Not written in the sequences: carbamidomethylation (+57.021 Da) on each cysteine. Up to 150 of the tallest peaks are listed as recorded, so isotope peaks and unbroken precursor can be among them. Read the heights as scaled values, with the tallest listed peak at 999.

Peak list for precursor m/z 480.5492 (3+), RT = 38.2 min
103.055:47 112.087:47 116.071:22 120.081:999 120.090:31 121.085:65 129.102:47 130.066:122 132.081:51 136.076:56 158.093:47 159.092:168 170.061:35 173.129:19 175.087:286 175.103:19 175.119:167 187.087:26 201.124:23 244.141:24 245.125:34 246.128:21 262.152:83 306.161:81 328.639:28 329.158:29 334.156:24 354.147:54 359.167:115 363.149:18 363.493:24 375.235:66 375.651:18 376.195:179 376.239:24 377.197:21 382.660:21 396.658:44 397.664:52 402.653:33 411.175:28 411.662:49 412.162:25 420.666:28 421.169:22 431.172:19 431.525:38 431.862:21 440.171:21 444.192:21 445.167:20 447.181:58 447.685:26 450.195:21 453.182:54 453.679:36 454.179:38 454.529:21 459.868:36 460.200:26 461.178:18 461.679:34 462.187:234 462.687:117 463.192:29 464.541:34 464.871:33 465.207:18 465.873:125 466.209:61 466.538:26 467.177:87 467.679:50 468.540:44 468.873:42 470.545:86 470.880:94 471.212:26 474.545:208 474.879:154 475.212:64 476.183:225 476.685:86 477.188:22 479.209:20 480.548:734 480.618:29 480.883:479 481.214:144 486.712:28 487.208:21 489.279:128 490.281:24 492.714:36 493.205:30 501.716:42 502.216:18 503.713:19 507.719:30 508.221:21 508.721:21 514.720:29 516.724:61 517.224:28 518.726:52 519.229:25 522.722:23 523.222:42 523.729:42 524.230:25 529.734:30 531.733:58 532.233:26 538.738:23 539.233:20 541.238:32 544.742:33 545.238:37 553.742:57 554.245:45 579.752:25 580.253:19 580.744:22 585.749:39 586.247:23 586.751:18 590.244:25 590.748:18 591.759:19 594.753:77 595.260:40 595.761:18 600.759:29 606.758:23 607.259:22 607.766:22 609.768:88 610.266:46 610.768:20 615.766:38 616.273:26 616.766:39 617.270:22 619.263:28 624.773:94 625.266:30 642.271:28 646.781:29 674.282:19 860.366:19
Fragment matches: 112.087 R-17 immonium, 120.081 F immonium, 121.085 F immonium+i, 136.076 Y immonium, 158.093 y1-17, 159.092 W immonium, 175.119 y1, 244.141 y2-18, 245.125 y2-17, 262.152 y2, 306.161 a2, 328.639 y5^2, 334.156 b2, 359.167 y3-17, 363.149 y6-18^2, 376.195 y3, 377.197 y3+i, 431.525 y10^3, 431.862 y10^3+i, 474.545 parent-18^3, 474.879 parent-18^3+i, 475.212 parent-18^3+2i, 480.548 parent^3, 480.883 parent^3+i, 481.214 parent^3+2i, 489.279 y4, 490.281 y4+i, 544.742 y9-18^2, 545.238 y9-17^2, 646.781 y10^2
Assignment: FWTYVSEINSR with a potassium ion in place of a proton (+37.956 Da) (unlocalised) [90%]
Measured neutral mass: 1438.626 Da

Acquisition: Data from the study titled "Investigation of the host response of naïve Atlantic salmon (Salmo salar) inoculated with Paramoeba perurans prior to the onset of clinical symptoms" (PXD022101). Sample species: Salmo salar. Sample conditions: material: blood serum. Digest: trypsin. Spectra were recorded on Q Exactive using HCD fragmentation.